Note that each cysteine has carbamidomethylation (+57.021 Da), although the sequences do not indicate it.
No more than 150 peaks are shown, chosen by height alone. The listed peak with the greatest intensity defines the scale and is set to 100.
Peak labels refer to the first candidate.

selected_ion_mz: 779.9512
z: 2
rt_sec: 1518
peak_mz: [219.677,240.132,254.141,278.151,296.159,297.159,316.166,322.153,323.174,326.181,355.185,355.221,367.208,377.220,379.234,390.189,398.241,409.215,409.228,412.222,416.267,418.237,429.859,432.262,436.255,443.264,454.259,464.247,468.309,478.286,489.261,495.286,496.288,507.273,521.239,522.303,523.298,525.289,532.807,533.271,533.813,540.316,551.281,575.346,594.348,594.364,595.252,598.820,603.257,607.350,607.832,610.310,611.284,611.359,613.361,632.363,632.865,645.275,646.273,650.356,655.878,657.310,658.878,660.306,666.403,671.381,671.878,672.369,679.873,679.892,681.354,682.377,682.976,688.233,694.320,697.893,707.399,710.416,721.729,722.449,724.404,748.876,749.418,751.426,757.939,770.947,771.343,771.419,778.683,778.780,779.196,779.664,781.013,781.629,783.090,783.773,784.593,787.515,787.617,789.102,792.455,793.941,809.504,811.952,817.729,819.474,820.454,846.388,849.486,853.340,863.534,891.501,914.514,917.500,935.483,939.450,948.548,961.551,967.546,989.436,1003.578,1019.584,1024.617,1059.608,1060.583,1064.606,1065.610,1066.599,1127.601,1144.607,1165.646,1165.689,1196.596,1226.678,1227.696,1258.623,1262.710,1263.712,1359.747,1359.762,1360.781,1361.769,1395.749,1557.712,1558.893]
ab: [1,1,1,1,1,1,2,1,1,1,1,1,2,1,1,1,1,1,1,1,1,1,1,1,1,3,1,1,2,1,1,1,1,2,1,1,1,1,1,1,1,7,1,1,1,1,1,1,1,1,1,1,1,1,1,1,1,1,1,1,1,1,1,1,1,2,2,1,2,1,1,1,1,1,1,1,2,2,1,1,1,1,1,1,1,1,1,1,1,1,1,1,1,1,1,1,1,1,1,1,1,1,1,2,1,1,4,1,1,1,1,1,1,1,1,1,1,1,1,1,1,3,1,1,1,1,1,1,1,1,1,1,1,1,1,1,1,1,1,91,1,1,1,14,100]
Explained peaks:
- y4, 443.264
- y5, 540.316
- y6, 611.359
- y7, 710.416
- y10, 967.546
- y11, 1064.606
- y11(2+), 532.807
- y12, 1165.646
- y13, 1262.710
- y14, 1359.762
- b5, 495.286
- b9, 849.486
- b10, 948.548
- b11, 1019.584
- b13(2+), 607.350
- b14(2+), 671.381
- y8-17, 792.455
- y14-17(2+), 671.878
- b4-17, 377.220
- b15-17, 1395.749
- b15-18(2+), 697.893
- prec-18(2+), 770.947
- prec, 1558.893
- internal-PPT-18, 278.151
- internal-PPT, 296.159
- internal-PPQ, 323.174
- internal-PPTPA, 464.247
- internal-PPTPAS, 551.281
- y11 iso1, 1065.610
- y13 iso1, 1263.712
Rank 1: AKPPTPASVVAPPQAK
Probability correct: 0.99
PTMs: none
Monoisotopic mass: 1557.8879 Da
Precursor error: -0.0 ppm
Backbone bonds with an ion: 11 of 15
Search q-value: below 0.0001
Protein match: phospholipase C (CCNA_03126, A0A0H3CCF7)
Residues: 485-500
Precursor neutral mass: 1557.888 Da
Order taken from the database: A1-K2, A7-V9, A15-K16

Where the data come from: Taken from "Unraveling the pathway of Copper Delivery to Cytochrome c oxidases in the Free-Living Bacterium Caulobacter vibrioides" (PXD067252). This one is from Caulobacter vibrioides NA1000. Sample details: strain: NA1000; material: whole cells. Enzyme used for proteolysis: trypsin. MS/MS acquired on timsTOF Pro.